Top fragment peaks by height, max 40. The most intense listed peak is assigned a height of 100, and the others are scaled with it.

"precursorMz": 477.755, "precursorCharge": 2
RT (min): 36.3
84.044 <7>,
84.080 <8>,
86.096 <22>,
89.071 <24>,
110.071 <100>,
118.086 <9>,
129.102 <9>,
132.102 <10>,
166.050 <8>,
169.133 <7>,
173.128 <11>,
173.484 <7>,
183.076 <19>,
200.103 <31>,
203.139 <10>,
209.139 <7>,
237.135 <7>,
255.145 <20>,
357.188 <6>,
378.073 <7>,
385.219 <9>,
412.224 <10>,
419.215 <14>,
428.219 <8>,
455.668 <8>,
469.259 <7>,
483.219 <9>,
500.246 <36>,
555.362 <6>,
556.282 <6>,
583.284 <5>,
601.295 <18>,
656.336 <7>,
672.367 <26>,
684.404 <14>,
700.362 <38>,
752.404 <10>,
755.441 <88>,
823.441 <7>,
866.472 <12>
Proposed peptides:
  RLDDTVHV: confident
Mods: none | Monoisotopic mass: 953.4930 Da | Bonds covered: 5 of 7 | Protein: Probable ATP-dependent RNA helicase DDX6 (DDX6, P26196) | Protein positions: 211-218 | Observed mass: 953.495 Da | Stretches of unproven order: R1-D3
Identified fragments:
84.044 <7> unassigned,
84.080 <8> unassigned,
86.096 <22> imm(L/I),
89.071 <24> unassigned,
110.071 <100> imm(H),
118.086 <9> y1,
129.102 <9> unassigned,
132.102 <10> unassigned,
166.050 <8> unassigned,
169.133 <7> unassigned,
173.128 <11> unassigned,
173.484 <7> unassigned,
183.076 <19> unassigned,
200.103 <31> unassigned,
203.139 <10> unassigned,
209.139 <7> unassigned,
237.135 <7> y2-H2O,
255.145 <20> y2,
357.188 <6> unassigned,
378.073 <7> unassigned,
385.219 <9> b3,
412.224 <10> unassigned,
419.215 <14> b7++,
428.219 <8> unassigned,
455.668 <8> unassigned,
469.259 <7> unassigned,
483.219 <9> b4-NH3,
500.246 <36> b4,
555.362 <6> unassigned,
556.282 <6> unassigned,
583.284 <5> b5-H2O,
601.295 <18> b5,
656.336 <7> unassigned,
672.367 <26> a6,
684.404 <14> unassigned,
700.362 <38> b6,
752.404 <10> unassigned,
755.441 <88> unassigned,
823.441 <7> unassigned,
866.472 <12> unassigned

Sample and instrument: The sample analysed here came from Homo sapiens. Sample details: run type: fraction series; strain: SK-N-MC expressing HLA-A*02:01; material: cells; health: Ewing sarcoma; treatment: interferon gamma; dose: 100 IU/mL; time: 24 h; extract: HLA class I peptides (bb7.2 immunoprecipitation); fraction: 4. Enzyme: none (no digestion step). The mass spectrometer used was Orbitrap Fusion, with HCD as the fragmentation method.